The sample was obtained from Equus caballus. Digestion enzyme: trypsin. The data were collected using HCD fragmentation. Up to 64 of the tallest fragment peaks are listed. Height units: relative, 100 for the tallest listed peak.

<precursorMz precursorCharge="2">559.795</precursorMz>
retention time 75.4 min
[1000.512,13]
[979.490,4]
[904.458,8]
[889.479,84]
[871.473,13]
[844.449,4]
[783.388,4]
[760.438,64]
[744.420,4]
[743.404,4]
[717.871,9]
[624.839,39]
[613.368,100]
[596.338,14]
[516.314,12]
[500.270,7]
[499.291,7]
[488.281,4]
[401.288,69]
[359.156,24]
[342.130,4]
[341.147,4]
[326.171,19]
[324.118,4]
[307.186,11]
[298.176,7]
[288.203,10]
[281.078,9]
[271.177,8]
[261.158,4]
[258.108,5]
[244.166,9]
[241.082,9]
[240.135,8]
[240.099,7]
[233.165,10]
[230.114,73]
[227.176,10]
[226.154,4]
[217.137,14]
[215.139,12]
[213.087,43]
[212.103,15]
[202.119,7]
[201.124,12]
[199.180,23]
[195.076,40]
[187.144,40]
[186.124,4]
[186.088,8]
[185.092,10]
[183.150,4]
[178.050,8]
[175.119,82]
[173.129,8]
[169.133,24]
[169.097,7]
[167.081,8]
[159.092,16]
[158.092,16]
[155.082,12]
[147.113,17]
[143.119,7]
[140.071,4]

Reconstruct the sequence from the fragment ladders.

The precursor sits at m/z 559.795 with charge 2+, so the neutral mass is 1117.575 Da.

The y ladder begins at 19.018 (water plus a proton) and is read from the C-terminus:
y1 175.119: +156.101 = R
y2 288.203: +113.084 = L/I
y3 401.288: +113.085 = L/I
y4 516.314: +115.026 = D
y5 613.368: +97.054 = P
y6 760.438: +147.070 = F
y7 889.479: +129.041 = E
Intact peptide (MH+) less the final y ion: 229.10 = tentatively Q + T, order unknown

b series (read from the N-terminus; start 1.007, a proton):
b2 230.114: +229.107 = tentatively Q + T, order unknown
b3 359.156: +129.042 = E

Reading, N- to C-terminus: (229.107 Da)EFPDLLR (unresolved stretches are given as masses). L = Leu or Ile.

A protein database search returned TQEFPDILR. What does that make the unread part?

Gap 229.107 -> TQ (229.106)
The whole peptide comes to 1117.577 Da, against 1117.575 measured.

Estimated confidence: very high
Peak identities: y1-NH3+ 158.092, y1+ 175.119, internal-IL-CO 199.180, a2+ 202.119, b2-H2O+ 212.103, b2-NH3+ 213.087, internal-IL 227.176, b2+ 230.114, internal-QE-H2O 240.099, internal-QE 258.108, y2-NH3+ 271.177, y2+ 288.203, y5++ 307.186, internal-PDI 326.171, b3-H2O+ 341.147, b3-NH3+ 342.130, b3+ 359.156, y3+ 401.288, y4-NH3+ 499.291, y8-H2O++ 500.270, y4+ 516.314, y5-NH3+ 596.338, y5+ 613.368, y6-NH3+ 743.404, y6+ 760.438, y7-H2O+ 871.473, y7+ 889.479, y8-NH3+ 1000.512